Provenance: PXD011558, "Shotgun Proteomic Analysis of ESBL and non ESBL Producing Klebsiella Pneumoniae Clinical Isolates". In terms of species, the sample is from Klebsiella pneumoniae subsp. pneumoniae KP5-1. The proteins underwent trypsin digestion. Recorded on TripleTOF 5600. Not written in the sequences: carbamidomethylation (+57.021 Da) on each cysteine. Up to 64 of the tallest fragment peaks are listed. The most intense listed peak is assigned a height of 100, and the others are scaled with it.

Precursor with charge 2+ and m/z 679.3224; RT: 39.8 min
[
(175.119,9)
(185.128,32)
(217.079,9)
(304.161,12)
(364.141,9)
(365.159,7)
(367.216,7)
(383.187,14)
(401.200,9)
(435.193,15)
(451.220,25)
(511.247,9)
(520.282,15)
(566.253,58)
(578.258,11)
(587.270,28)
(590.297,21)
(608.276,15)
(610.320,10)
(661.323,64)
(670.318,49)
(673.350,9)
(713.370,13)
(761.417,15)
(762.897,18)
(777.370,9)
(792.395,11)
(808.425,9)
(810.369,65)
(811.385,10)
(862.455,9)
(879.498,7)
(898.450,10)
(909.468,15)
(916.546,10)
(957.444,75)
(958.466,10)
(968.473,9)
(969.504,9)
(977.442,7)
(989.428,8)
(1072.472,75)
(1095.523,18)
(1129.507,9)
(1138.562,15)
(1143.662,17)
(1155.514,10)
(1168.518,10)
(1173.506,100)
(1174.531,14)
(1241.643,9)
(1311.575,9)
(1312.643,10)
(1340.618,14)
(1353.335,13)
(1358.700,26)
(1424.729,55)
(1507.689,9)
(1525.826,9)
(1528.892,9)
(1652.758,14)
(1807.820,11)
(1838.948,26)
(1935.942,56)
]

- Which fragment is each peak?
  y1+ +R	175.119
y2+ +E	304.161
y3+ +F	451.220
y4+ +D	566.253
y6+ +ML	810.369
y7+ +F	957.444
y8+ +D	1072.472
y9+ +T	1173.506
y9++	587.270
b2+ +AL	185.128
b4+ +TD	401.200
b7+ +FML	792.395
y9-H2O+	1155.514
y9-H2O++	578.258
b4-H2O+	383.187
precursor-H2O++	670.318
internal TD	217.079
y6+ isotope	811.385

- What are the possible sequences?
  ALTDFMLDFER
Confidence in the match: very strong